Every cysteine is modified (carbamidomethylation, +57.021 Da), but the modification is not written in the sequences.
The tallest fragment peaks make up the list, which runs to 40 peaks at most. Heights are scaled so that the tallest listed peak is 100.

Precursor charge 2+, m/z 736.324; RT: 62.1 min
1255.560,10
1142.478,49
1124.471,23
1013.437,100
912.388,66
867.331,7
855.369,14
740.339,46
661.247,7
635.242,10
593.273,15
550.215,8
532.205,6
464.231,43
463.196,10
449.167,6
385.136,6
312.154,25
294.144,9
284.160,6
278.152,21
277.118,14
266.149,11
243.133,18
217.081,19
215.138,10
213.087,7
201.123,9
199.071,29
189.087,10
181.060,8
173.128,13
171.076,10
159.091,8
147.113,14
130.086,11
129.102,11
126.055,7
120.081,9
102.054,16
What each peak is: 147.113 [y1] | 278.152 [y2] | 464.231 [y3] | 593.273 [y4] | 740.339 [y5] | 855.369 [y6] | 912.388 [y7] | 1013.437 [y8] | 1142.478 [y9] | 1255.560 [y10] | 217.081 [b2] | 129.102 [y1-H2O] | 130.086 [y1-NH3] | 1124.471 [y9-H2O] | 199.071 [b2-H2O] | 312.154 [b3-H2O] | 102.054 [a1] | 189.087 [a2] | 173.128 [internal-SL-CO] | 201.123 [internal-SL] | 215.138 [internal-LE-CO] | 243.133 [internal-LE] | 277.118 [internal-FE] | 449.167 [internal-GDFE] | 463.196 [internal-FEW] | 120.081 [imm. F] | 159.091 [imm. W]
Ranking:
1. ESLETGDFEWMK [high, 99%]
Modifications: none | Formula: C65H94N14O23S | Theoretical neutral mass: 1470.6337 Da | Bonds covered: 10 of 11 | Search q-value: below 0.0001 | Precursor neutral mass: 1470.633 Da | Residues whose order the peaks leave open: E1-S2

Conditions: The specimen is from Schistosoma mansoni. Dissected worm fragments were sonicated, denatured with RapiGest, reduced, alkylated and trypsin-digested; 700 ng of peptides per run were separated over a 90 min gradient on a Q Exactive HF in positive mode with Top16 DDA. Sample conditions: material: esophageal fragment of adult worm; time: adult, 45 days after mouse infection. Enzyme: trypsin. Acquisition was done on Q Exactive HF.